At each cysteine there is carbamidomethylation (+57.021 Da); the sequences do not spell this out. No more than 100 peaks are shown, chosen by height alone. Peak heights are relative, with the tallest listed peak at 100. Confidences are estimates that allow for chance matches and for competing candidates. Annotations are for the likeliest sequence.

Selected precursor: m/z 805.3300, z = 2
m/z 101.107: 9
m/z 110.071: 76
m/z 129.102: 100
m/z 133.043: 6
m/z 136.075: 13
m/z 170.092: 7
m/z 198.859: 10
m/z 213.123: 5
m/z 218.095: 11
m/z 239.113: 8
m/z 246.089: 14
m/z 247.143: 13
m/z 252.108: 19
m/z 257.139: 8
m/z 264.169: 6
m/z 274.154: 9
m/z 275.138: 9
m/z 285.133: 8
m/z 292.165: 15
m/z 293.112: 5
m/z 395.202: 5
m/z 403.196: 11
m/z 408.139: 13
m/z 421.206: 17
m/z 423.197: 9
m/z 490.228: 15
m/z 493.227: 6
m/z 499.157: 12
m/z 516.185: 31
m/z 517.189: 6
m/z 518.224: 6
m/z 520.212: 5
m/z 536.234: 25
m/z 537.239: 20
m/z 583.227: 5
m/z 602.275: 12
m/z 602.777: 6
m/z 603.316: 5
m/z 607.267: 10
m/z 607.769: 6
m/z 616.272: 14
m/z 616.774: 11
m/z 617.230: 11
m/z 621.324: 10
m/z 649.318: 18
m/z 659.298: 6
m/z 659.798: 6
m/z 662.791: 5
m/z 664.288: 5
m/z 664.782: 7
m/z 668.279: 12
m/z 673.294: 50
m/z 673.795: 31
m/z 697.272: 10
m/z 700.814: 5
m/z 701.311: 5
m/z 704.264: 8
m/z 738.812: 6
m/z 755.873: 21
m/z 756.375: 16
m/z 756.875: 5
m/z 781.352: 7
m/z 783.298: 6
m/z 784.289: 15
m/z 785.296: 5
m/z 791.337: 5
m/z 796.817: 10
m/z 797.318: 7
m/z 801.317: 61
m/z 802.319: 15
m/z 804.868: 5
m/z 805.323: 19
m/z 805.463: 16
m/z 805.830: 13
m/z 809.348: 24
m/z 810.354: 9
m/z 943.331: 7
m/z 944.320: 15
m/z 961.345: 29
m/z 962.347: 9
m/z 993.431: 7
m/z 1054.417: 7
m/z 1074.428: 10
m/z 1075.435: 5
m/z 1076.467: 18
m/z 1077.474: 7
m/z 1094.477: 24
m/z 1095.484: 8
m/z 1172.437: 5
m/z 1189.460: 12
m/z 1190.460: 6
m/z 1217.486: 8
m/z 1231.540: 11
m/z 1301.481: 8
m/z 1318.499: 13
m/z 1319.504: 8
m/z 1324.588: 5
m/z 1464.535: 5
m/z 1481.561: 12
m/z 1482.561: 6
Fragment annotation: 516.185 (y4), 617.230 (y5 +T), 704.264 (y6 +S), 801.317 (y7 +P), 961.345 (y8 +C), 1074.428 (y9 +I), 1189.460 (y10 +D), 1318.499 (y11 +E), 1481.561 (y12 +Y), 292.165 (b2 +KY), 421.206 (b3 +E), 536.234 (b4 +D), 649.318 (b5 +I), 809.348 (b6 +C), 993.431 (b8 +PS), 1094.477 (b9 +T), 1231.540 (b10 +H), 616.272 (b10^2+), 673.294 (b11^2+ +N), 738.812 (b12^2+ +M), 499.157 (y4-17), 784.289 (y7-17), 943.331 (y8-18), 944.320 (y8-17), 1172.437 (y10-17), 1301.481 (y11-17), 1464.535 (y12-17), 274.154 (b2-18), 275.138 (b2-17), 403.196 (b3-18), 518.224 (b4-18), 791.337 (b6-18), 1076.467 (b9-18), 607.267 (b10-18^2+), 664.288 (b11-18^2+), 664.782 (b11-17^2+), 101.107 (a1), 264.169 (a2), 621.324 (a5), 781.352 (a6), 796.817 (p-17^2+), 218.095 (internal NM-28), 239.113 (internal TH), 246.089 (internal NM), 252.108 (internal HN), 293.112 (internal YE), 408.139 (internal YED), 423.197 (internal PSTH), 537.239 (internal PSTHN), 668.279 (internal PSTHNM), 110.071 (H immonium), 133.043 (C(cam) immonium), 136.075 (Y immonium), 517.189 (y4 M+1), 607.769 (b10-18^2+ M+1), 616.774 (b10^2+ M+1), 673.795 (b11^2+ M+1), 785.296 (y7-17 M+1), 797.318 (p-17^2+ M+1), 802.319 (y7 M+1), 810.354 (b6 M+1), 962.347 (y8 M+1), 1075.435 (y9 M+1), 1077.474 (b9-18 M+1), 1095.484 (b9 M+1), 1190.460 (y10 M+1), 1319.504 (y11 M+1), 1482.561 (y12 M+1)
Best candidate: KYEDICPSTHNMD
Confidence in the match: 0.99
Mods: only the fixed ones | Backbone bonds with an ion: 12 of 12 | Observed mass: 1608.645 Da | Residues the ladder does not order: none

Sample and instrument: The sample originates from Homo sapiens. Sample conditions: strain: HEK293; material: cells; extract: total proteome; method: SILAC labelling; fraction: 08. Fragmentation type: HCD.